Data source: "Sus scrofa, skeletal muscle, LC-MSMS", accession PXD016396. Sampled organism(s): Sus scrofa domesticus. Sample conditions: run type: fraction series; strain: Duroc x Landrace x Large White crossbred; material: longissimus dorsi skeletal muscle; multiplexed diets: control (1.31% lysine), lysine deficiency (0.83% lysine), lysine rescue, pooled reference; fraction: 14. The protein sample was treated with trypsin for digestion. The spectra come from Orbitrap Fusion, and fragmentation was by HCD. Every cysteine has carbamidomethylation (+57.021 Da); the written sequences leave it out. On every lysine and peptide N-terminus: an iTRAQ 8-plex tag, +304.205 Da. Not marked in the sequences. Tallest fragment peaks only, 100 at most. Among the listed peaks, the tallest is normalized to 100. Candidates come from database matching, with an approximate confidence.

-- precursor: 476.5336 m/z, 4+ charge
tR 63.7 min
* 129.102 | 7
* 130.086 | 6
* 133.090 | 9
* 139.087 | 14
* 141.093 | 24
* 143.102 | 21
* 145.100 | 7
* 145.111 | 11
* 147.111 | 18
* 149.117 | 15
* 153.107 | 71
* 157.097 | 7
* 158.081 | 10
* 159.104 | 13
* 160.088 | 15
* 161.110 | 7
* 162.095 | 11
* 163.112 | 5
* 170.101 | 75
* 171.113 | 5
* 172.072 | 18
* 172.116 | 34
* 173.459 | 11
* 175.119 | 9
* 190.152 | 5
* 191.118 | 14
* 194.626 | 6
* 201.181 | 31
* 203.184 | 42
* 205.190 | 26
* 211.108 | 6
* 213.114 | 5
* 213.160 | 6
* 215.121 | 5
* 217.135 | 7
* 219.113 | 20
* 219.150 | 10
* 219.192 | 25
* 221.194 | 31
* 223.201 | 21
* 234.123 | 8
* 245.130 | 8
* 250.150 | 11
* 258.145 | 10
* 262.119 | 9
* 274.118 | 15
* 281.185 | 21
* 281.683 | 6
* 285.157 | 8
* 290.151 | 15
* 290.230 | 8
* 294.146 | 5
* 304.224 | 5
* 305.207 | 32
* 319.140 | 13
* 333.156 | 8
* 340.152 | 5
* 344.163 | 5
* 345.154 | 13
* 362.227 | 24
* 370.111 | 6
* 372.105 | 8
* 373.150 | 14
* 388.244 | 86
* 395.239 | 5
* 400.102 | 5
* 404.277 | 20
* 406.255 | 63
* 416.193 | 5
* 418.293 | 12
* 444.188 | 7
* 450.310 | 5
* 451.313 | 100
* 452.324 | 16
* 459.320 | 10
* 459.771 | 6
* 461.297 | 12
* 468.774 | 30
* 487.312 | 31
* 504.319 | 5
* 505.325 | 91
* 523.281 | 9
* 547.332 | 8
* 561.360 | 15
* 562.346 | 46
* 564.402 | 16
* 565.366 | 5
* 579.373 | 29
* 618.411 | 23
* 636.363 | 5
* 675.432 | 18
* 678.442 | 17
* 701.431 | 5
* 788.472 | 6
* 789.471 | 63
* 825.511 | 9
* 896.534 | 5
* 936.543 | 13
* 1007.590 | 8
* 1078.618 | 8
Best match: TVLGNFAAFVQK
Probability: 99%
Monoisotopic mass: 1902.1188 Da | Precursor error: -7.1 ppm | Intensity explained: 33% | Residues the ladder does not order: none
Interpreted peaks:
y1 451.313
b2 505.325
b1 406.255
b5 789.471
y2-NH3 562.346
b2-H2O 487.312
y2 579.373
b3 618.411
b4 675.432
y3 678.442
FAA internal 290.151
y2-H2O 561.360
GNF internal 319.140
b6 936.543
y4 825.511
LGN internal 285.157
b8 1078.618
NFA internal 333.156
b7 1007.590
y2-NH3++ 281.683
y5 896.534